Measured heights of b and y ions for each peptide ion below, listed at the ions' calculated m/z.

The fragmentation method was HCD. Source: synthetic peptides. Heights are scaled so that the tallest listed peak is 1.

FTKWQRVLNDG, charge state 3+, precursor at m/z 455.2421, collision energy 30
<pre>
- 191.066 1.000 (y2)
- 249.123 0.480 (b2)
- 305.109 0.130 (y3)
- 377.218 0.170 (b3)
- 424.232 0.630 (b6²⁺)
- 473.767 0.480 (b7²⁺)
- 530.309 0.520 (b8²⁺)
- 558.301 0.240 (y9²⁺)
- 563.298 0.280 (b4)
- 587.330 0.920 (b9²⁺)
- 608.825 0.270 (y10²⁺)
- 644.844 0.450 (b10²⁺)
- 673.363 0.060 (y6)
- 801.421 0.100 (y7)
- 847.457 0.070 (b6)
- 946.526 0.080 (b7)
- 987.501 0.250 (y8)
- 1059.610 0.050 (b8)
</pre>

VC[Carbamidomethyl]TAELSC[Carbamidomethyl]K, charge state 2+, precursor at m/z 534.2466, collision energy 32
<pre>
- 147.113 0.050 (y1)
- 260.106 0.410 (b2)
- 307.143 0.230 (y2)
- 361.154 0.050 (b3)
- 394.175 0.370 (y3)
- 484.712 0.160 (y8²⁺)
- 507.260 0.290 (y4)
- 561.234 0.010 (b5)
- 636.302 0.250 (y5)
- 707.339 0.410 (y6)
- 808.387 1.000 (y7)
- 968.418 0.240 (y8)
</pre>

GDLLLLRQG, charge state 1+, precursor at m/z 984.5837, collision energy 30
<pre>
- 286.140 0.120 (b3)
- 360.199 0.050 (y3)
- 399.224 0.210 (b4)
- 473.283 0.050 (y4)
- 512.308 0.200 (b5)
- 586.367 0.030 (y5)
- 625.392 0.040 (b6)
- 781.493 0.150 (b7)
- 812.535 1.000 (y7)
- 909.552 0.060 (b8)
</pre>

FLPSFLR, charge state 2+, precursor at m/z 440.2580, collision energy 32
<pre>
- 175.119 0.090 (y1)
- 261.160 0.070 (b2)
- 288.203 0.020 (y2)
- 310.182 0.410 (y5²⁺)
- 435.271 0.120 (y3)
- 445.245 0.020 (b4)
- 522.303 0.390 (y4)
- 619.356 1.000 (y5)
- 732.440 0.010 (y6)
</pre>

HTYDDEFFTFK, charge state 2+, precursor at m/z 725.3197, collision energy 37
<pre>
- 147.113 0.680 (y1)
- 239.114 1.000 (b2)
- 294.181 0.710 (y2)
- 381.140 0.030 (b6²⁺)
- 395.229 0.510 (y3)
- 402.177 0.040 (b3)
- 517.204 0.110 (b4)
- 542.297 0.350 (y4)
- 632.231 0.200 (b5)
- 689.366 0.150 (y5)
- 761.274 0.510 (b6)
- 908.342 0.340 (b7)
- 933.435 0.070 (y7)
- 1048.462 0.080 (y8)
- 1055.411 0.070 (b8)
- 1211.526 0.140 (y9)
- 1312.573 0.100 (y10)
</pre>

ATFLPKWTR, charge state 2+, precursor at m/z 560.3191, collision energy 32
<pre>
- 173.092 0.060 (b2)
- 175.119 0.040 (y1)
- 276.167 0.010 (y2)
- 320.160 0.090 (b3)
- 344.200 0.160 (y5²⁺)
- 400.742 0.070 (y6²⁺)
- 433.245 0.020 (b4)
- 462.246 0.050 (y3)
- 474.277 0.080 (y7²⁺)
- 524.801 0.060 (y8²⁺)
- 590.341 0.040 (y4)
- 687.394 1.000 (y5)
- 800.478 0.140 (y6)
- 947.546 0.150 (y7)
</pre>

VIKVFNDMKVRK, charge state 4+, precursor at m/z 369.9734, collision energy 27
<pre>
- 147.113 0.190 (y1)
- 265.692 0.040 (y4²⁺)
- 303.214 0.090 (y2)
- 331.213 0.550 (y5²⁺)
- 341.255 0.120 (b3)
- 388.726 0.060 (y6²⁺)
- 402.282 0.270 (y3)
- 422.245 0.250 (y10³⁺)
- 445.747 0.220 (y7²⁺)
- 459.939 0.180 (y11³⁺)
- 519.282 0.450 (y8²⁺)
- 530.377 0.200 (y4)
- 568.816 1.000 (y9²⁺)
- 632.863 0.480 (y10²⁺)
- 661.418 0.140 (y5)
- 890.488 0.140 (y7)
- 1037.556 0.100 (y8)
</pre>

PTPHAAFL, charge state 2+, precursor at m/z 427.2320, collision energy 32
<pre>
- 132.102 0.310 (y1)
- 199.108 0.190 (b2)
- 217.113 0.400 (b4²⁺)
- 252.632 1.000 (b5²⁺)
- 279.170 0.370 (y2)
- 288.150 0.630 (b6²⁺)
- 296.160 0.010 (b3)
- 361.685 0.030 (b7²⁺)
- 433.219 0.380 (b4)
- 504.257 0.190 (b5)
- 558.303 0.170 (y5)
- 575.294 0.380 (b6)
- 655.356 0.200 (y6)
- 722.362 0.060 (b7)
- 756.404 0.040 (y7)
</pre>

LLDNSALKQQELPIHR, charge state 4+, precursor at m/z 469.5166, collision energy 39
<pre>
- 175.119 0.250 (y1)
- 227.175 0.060 (b2)
- 261.661 0.120 (y4²⁺)
- 312.178 0.180 (y2)
- 342.202 0.020 (b3)
- 425.262 0.140 (y3)
- 522.315 1.000 (y4)
- 543.277 0.020 (b5)
- 574.830 0.040 (y9²⁺)
- 614.314 0.020 (b6)
- 631.372 0.020 (y10²⁺)
- 635.399 0.140 (y5)
- 710.407 0.020 (y12²⁺)
- 764.441 0.090 (y6)
- 767.428 0.020 (y13²⁺)
- 892.500 0.100 (y7)
- 1020.559 0.110 (y8)
- 1148.653 0.040 (y9)
</pre>